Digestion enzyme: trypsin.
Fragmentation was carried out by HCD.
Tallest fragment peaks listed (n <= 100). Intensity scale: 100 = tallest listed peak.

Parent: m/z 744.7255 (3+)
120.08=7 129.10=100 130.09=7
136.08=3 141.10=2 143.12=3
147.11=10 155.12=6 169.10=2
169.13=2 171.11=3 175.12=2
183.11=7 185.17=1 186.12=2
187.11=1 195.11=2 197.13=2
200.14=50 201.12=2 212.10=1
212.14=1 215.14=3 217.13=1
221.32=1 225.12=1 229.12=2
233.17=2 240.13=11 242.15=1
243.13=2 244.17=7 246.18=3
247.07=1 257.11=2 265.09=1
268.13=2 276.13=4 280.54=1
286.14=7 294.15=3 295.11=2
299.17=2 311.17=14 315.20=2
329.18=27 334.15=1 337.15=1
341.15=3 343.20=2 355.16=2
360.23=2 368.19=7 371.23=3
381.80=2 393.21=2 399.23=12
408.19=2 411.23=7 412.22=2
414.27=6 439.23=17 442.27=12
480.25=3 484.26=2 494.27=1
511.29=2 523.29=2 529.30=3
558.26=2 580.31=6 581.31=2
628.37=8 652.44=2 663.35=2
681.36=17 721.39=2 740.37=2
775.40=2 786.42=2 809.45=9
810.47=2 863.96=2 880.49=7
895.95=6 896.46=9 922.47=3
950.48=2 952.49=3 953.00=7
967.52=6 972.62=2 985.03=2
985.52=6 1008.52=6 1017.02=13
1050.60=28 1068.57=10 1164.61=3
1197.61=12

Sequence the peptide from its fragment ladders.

Charge 3+ and m/z 744.7255 put the neutral mass of the precursor at 2231.155 Da.

The y-ion series, read from the C-terminus, with a start of 19.018 (water plus a proton):
y1 147.11: +128.09 = K
y2 246.18: +99.07 = V
y3 360.23: +114.05 = N
y4 523.29: +163.06 = Y
y5 580.31: +57.02 = G
y6 681.36: +101.05 = T
y7 809.45: +128.09 = K
y8 880.49: +71.04 = A
y9 967.52: +87.03 = S
y10 1068.57: +101.05 = T
y11 1197.61: +129.04 = E
Interval from the last y ion to the full peptide (MH+): 1034.55 = a gap, not read here

Beginning at a proton (1.007), read the b ions from the N-terminus:
b2 200.14: +199.13 = possibly A + K (order not shown)
b3 329.18: +129.04 = E
b4 442.27: +113.09 = L/I
b5 529.30: +87.03 = S
b6 628.37: +99.07 = V
b7 775.40: +147.03 = M(+15.99)
b8 922.47: +147.07 = F
b10 1164.61: +242.14 = possibly E + L/I, or K + N (order not shown)

b 922.47 plus y 1197.61 differs from the neutral mass plus two protons by 113.09 = L/I

These steps get as far as {199.13}ELSVM[Oxidation]FLETSAKTGYNVK, leaving the gaps open. Read L as L or I.

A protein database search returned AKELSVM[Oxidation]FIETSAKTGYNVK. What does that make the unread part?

The gap of 199.13 is AK, calculated 199.132.
Its calculated mass is 2231.151 Da, and the precursor gives 2231.155.

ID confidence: firm, 99%
Fragment assignments: y(1) at 147.11, y(2) at 246.18, y(3) at 360.23, y(4) at 523.29, y(5) at 580.31, y(6) at 681.36, y(7) at 809.45, y(8) at 880.49, y(9) at 967.52, y(9)²⁺ at 484.26, y(10) at 1068.57, y(11) at 1197.61, y(16)²⁺ at 895.95, y(17)²⁺ at 952.49, y(18)²⁺ at 1017.02, b(2) at 200.14, b(3) at 329.18, b(4) at 442.27, b(5) at 529.30, b(6) at 628.37, b(7) at 775.40, b(8) at 922.47, b(10) at 1164.61, y(1)-H2O at 129.10, y(1)-NH3 at 130.09, y(3)-NH3 at 343.20, y(6)-H2O at 663.35, y(16)-CH4SO²⁺ at 863.96, b(2)-NH3 at 183.11, b(3)-H2O at 311.17, b(5)-H2O at 511.29, a(4) at 414.27, internal SV-H2O at 169.10, internal SV at 187.11, internal LS at 201.12, internal EL-CO at 215.14, internal EL-H2O at 225.12, internal EL at 243.13, internal M[Oxidation]F at 295.11, internal SVM[Oxidation] at 334.15, internal KEL at 371.23, imm. F at 120.08, imm. Y at 136.08, y(16)²⁺+i at 896.46